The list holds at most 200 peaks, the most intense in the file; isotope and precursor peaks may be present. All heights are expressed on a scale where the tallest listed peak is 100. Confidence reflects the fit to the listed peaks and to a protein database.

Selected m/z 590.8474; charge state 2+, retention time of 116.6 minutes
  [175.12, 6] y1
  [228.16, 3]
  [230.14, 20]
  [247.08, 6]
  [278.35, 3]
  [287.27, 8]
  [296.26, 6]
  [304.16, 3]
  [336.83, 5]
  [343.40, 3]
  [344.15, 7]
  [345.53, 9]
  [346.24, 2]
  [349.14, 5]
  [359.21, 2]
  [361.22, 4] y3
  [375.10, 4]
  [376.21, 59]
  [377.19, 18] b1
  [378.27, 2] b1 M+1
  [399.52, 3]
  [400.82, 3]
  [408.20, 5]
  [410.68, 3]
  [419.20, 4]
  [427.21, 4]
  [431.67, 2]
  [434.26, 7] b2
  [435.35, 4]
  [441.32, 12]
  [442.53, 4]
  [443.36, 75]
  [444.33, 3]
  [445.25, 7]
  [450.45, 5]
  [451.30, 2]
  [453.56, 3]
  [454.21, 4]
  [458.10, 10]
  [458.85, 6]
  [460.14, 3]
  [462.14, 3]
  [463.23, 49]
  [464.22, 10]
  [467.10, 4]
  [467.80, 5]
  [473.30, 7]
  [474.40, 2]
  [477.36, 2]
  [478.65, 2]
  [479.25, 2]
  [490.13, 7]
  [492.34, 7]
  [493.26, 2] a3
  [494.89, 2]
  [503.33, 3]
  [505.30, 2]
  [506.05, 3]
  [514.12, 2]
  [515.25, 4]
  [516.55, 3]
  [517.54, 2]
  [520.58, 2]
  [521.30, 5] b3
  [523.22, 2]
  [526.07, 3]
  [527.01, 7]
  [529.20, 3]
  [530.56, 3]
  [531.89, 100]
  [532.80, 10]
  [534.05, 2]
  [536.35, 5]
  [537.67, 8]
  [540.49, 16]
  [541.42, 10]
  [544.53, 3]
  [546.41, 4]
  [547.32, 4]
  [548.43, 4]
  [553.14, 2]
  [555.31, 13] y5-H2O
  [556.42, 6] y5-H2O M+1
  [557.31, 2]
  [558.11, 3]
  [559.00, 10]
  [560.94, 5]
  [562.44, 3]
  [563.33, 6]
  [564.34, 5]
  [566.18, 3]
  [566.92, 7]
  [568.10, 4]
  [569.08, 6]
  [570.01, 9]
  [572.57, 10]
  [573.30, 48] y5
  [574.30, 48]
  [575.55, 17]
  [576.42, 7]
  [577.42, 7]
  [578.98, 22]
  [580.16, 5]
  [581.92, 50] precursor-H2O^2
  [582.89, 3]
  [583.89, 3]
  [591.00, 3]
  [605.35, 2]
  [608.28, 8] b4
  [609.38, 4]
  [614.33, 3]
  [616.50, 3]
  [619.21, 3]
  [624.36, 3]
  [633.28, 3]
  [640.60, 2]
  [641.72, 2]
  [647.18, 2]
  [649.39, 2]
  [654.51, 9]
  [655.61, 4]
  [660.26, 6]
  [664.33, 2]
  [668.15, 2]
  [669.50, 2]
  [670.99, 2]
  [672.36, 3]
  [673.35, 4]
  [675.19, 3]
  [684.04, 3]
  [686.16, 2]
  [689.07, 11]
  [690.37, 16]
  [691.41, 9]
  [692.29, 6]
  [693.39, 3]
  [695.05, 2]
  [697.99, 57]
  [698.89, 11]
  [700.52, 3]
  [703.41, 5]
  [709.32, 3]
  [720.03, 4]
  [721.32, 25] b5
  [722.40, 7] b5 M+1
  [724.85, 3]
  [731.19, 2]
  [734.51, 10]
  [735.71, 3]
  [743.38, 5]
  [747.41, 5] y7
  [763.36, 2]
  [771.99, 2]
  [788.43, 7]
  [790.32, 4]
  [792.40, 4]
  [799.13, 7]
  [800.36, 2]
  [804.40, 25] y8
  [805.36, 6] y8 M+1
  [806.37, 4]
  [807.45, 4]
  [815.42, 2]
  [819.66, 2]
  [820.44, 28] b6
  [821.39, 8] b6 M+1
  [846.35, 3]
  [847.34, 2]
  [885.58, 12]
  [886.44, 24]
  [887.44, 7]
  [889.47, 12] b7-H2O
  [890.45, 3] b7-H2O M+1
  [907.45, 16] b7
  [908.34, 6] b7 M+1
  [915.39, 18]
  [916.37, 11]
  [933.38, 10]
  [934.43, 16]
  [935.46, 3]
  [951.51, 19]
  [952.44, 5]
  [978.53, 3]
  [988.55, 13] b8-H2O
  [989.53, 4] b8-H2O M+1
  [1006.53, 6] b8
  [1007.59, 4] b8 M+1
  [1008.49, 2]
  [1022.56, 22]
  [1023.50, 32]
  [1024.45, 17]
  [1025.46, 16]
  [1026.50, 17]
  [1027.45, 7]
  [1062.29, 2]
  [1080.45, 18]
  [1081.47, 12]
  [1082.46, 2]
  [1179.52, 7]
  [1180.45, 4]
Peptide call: (tmt)-FGSSLVSVR
Est. probability: 99%
Formula: C50[13C]4H90N13[15N]O15; Theoretical neutral mass: 1179.6815 Da; Explained intensity: 20%; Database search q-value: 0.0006; Species: Mus musculus

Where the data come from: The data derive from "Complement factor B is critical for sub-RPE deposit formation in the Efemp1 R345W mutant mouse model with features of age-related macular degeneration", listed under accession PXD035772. Biological source: Mus musculus. The protein sample was treated with trypsin for digestion. Mass spectrometer Orbitrap Fusion Lumos, fragmentation CID. Fragment masses are of low resolution, good to about 0.5 m/z.